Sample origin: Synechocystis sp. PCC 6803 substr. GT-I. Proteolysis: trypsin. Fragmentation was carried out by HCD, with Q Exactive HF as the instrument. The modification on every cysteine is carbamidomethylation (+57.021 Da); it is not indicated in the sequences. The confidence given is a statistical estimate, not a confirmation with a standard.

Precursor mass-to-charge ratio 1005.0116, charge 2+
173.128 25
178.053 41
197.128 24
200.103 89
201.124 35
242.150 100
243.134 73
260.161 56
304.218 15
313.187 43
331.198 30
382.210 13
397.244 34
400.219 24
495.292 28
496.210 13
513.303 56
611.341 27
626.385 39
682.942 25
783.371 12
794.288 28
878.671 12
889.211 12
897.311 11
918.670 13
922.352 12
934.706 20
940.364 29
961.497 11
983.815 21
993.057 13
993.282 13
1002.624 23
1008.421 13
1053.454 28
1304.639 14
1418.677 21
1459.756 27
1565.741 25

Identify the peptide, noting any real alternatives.
- SLAQLLGYDLDDNFLAQL | 0.99

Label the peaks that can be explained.
a2 (173.128), b2 (201.124), y2-H2O (242.150), y2-NH3 (243.134), y2 (260.161), y3-H2O (313.187), y3 (331.198), b4-H2O (382.210), b4 (400.219), b5-H2O (495.292), b5 (513.303), b6 (626.385), b9 (961.497), b12 (1304.639), b13 (1418.677), b14 (1565.741)

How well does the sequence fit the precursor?
Theoretical m/z 1005.0149; mass error -3.3 ppm.